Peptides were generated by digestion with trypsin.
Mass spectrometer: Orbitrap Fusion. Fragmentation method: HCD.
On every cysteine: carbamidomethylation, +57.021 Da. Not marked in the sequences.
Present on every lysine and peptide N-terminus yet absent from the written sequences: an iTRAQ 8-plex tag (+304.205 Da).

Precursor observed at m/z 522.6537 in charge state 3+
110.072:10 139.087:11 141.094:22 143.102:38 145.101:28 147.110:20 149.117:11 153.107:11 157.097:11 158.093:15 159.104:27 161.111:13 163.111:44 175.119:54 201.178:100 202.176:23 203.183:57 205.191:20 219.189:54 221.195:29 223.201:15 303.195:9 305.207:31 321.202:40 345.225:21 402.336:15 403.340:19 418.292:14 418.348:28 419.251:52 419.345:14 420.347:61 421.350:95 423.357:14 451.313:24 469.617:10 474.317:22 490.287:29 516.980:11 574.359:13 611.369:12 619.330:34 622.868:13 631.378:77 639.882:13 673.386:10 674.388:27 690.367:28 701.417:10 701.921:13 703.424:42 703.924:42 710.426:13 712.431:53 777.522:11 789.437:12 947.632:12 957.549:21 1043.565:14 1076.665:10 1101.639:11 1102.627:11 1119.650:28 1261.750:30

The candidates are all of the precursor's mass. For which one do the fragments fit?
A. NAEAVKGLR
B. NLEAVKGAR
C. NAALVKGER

Answer: A (NAEAVKGLR). Counting the matched b and y ions gives 14 for A, 3 for B and 5 for C.

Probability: 99%
Assignments: 175.119 is y1+, 345.225 is y3+, 777.522 is y4+, 947.632 is y6+, 474.317 is y6++, 1076.665 is y7+, 574.359 is y8++, 419.251 is b1+, 490.287 is b2+, 619.330 is b3+, 690.367 is b4+, 789.437 is b5+, 611.369 is b6++, 639.882 is b7++, 158.093 is y1-NH3+, 1261.750 is b7-NH3+, 631.378 is b7-NH3++, 516.980 is p-NH3+++